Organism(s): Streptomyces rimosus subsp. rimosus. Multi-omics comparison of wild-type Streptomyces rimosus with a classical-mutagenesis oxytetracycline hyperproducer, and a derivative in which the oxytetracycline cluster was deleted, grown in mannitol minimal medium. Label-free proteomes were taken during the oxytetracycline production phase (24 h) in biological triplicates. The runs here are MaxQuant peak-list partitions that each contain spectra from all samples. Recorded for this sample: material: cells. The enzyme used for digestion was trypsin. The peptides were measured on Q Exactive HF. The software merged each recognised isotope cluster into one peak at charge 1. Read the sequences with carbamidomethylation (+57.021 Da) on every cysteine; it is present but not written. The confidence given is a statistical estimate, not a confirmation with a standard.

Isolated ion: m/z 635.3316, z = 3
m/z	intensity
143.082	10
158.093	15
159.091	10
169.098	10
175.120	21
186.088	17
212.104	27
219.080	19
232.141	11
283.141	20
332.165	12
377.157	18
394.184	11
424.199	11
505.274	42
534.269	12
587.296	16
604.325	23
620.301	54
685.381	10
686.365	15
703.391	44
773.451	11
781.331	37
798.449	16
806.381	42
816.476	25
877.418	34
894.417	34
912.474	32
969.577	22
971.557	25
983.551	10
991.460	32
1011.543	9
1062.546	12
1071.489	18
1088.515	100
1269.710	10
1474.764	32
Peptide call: QHGAPLVLPNAWDTASAR
Probability: 0.99
PTMs: none
Molecular formula: C84H130N26O25
Theoretical neutral mass: 1902.9700 Da
Intensity explained: 65%
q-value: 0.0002
What each peak is: 158.093 (y(1)-NH3); 159.091 (W immonium); 169.098 (AP internal); 175.120 (y(1)); 186.088 (NA internal); 212.104 (PN internal); 283.141 (PNA internal); 377.157 (b(4)-NH3); 394.184 (b(4)); 505.274 (y(5)); 587.296 (b(6)-NH3); 604.325 (b(6)); 620.301 (y(6)); 685.381 (b(7)-H2O); 686.365 (b(7)-NH3); 703.391 (b(7)); 806.381 (y(7)); 816.476 (b(8)); 877.418 (y(8)); 991.460 (y(9)); 1071.489 (y(10)-NH3); 1088.515 (y(10))